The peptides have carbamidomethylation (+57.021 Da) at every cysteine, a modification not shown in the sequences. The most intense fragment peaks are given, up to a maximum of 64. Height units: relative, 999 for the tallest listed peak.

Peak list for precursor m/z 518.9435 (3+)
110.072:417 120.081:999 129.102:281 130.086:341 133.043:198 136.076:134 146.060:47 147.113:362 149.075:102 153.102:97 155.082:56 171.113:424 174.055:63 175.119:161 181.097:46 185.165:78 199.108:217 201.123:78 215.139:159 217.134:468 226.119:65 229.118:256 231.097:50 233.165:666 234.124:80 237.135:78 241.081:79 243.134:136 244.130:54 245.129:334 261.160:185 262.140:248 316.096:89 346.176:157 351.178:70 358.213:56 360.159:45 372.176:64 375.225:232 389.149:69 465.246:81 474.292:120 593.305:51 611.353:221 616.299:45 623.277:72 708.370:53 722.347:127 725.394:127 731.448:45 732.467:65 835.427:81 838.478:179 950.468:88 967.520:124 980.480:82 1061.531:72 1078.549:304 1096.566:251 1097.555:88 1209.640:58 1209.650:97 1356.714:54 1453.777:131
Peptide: TPFIEELNHVLDK (almost certain, 99%)
PTMs: none
Molecular formula: C71H111N17O22
Theoretical neutral mass: 1553.8090 Da
Matched intensity: 78%
Measured neutral mass: 1553.809 Da
Assignments: 120.081 is immonium F, 233.165 is int. FI-CO, 217.134 is int. PF-CO, 171.113 is a2, 110.072 is immonium H, 147.113 is y1, 130.086 is y1-NH3, 245.129 is int. PF, 1078.549 is y9-H2O, 129.102 is y1-H2O, 229.118 is int. LD, 1096.566 is y9, 262.140 is y2, 375.225 is y3, 611.353 is y5, 199.108 is b2, 261.160 is int. FI, 838.478 is y7, 215.139 is int. IE-CO, 346.176 is b3, 243.134 is int. IE, 1453.777 is y12, 725.394 is y6, 967.520 is y8, 474.292 is y4, 1209.650 is y10, 465.246 is int. HVLD, 201.123 is int. LD-CO, 237.135 is int. HV, 351.178 is int. NHV, 372.176 is int. IEE, 358.213 is int. PFI, 1356.714 is y11, 244.130 is y2-H2O, 708.370 is y6-NH3, 181.097 is b2-H2O, 616.299 is int. PFIEE

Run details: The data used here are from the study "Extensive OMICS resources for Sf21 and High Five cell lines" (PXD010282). The study covers Spodoptera frugiperda and Trichoplusia ni. Proteolysis: trypsin. Charge deconvolution was applied to those fragments whose charge was readable.